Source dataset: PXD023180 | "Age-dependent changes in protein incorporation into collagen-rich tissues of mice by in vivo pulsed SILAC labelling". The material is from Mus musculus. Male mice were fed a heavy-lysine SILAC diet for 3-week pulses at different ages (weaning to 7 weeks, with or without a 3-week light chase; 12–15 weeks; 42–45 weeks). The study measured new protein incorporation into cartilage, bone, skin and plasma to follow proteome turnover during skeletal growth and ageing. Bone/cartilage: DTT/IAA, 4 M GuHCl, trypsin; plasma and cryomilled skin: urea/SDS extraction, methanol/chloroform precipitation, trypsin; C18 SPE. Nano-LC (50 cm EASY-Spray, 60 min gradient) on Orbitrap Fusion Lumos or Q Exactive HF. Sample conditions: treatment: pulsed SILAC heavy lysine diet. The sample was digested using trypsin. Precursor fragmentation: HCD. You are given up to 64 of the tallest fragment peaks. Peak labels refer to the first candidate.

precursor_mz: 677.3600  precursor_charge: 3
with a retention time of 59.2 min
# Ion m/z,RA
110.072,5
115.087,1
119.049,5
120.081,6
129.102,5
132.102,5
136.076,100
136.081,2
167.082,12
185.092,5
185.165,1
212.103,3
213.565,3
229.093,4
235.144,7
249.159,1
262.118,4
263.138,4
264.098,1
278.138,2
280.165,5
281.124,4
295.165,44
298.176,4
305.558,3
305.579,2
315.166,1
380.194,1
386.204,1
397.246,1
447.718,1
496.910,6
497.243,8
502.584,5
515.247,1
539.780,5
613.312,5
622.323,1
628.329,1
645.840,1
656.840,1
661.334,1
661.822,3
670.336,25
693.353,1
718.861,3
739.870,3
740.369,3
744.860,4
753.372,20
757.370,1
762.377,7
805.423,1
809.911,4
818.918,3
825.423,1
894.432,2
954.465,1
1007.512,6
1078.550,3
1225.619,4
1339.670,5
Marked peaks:
132.10	y1 +L
295.17	y2 +Y
315.17	b3 +ADK
386.20	b4 +A
515.25	b5 +E
628.33	b6 +L
757.37	b7 +E
894.43	b8 +H
447.72	b8++
1007.51	b9 +I
1078.55	b10 +A
539.78	b10++
1225.62	b11 +F
613.31	b11++
1339.67	b12 +N
670.34	b12++
718.86	b13++ +P
762.38	b14++ +S
818.92	b15++ +L
693.35	y12-NH3++
185.09	b4-NH3++
661.33	b12-H2O++
661.82	b12-NH3++
753.37	b14-H2O++
809.91	b15-H2O++
212.10	internal-NP
235.14	internal-VY-CO
262.12	internal-FN
263.14	internal-VY
280.17	internal-PSL-H2O
298.18	internal-PSL
380.19	internal-LEH
397.25	internal-PSLV
110.07	imm H
120.08	imm F
136.08	imm Y
Sequences that fit:
1. ADKAELEHIAFNPSLVYL, 99%
Modified residues: none
Theoretical neutral mass: 2029.0520 Da
Precursor mass error: +3.0 ppm
Explained intensity: 78%
Bonds covered: 15 of 17
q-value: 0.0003
Protein: Collagen alpha-3(VI) chain (Col6a3, E9PWQ3)
Precursor neutral mass: 2029.058 Da
Termini: one end was not made by the enzyme